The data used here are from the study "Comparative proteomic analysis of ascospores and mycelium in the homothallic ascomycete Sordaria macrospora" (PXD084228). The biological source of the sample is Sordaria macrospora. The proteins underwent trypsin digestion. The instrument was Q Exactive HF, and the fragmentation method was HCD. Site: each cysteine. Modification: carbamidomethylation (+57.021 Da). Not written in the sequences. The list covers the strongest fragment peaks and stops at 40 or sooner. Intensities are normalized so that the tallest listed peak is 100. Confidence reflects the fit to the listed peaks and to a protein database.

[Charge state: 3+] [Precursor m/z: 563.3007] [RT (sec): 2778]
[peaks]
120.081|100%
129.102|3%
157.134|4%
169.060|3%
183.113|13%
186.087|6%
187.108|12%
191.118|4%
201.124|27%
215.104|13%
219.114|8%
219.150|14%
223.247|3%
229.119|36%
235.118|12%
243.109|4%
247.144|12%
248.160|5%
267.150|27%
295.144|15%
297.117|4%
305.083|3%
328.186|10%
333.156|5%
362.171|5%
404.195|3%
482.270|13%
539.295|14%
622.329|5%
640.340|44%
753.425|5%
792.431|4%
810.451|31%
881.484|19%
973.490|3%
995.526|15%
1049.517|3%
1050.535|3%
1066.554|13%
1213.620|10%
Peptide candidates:
* LDVFFANAGITGPHTK (confidence 0.99)
PTMs: none
Formula: C78H118N20O22
Backbone bonds with an ion: 12 of 15
Measured neutral mass: 1686.880 Da
Explained peaks:
  120.081 imm. F
  129.102 y1-H2O
  186.087 int AN
  187.108 int DV-CO
  191.118 int FA-CO
  201.124 a2
  215.104 int DV
  219.114 int FA
  219.150 int VF-CO
  229.119 b2
  235.118 int PH
  243.109 int NAG
  247.144 int VF
  248.160 y2
  267.150 int FF-CO
  295.144 int FF
  328.186 b3
  333.156 int FAN
  362.171 int DVF
  404.195 int FANA
  482.270 y4
  539.295 y5
  622.329 b5
  640.340 y6
  753.425 y7
  792.431 y8-H2O
  810.451 y8
  881.484 y9
  995.526 y10
  1066.554 y11
  1213.620 y12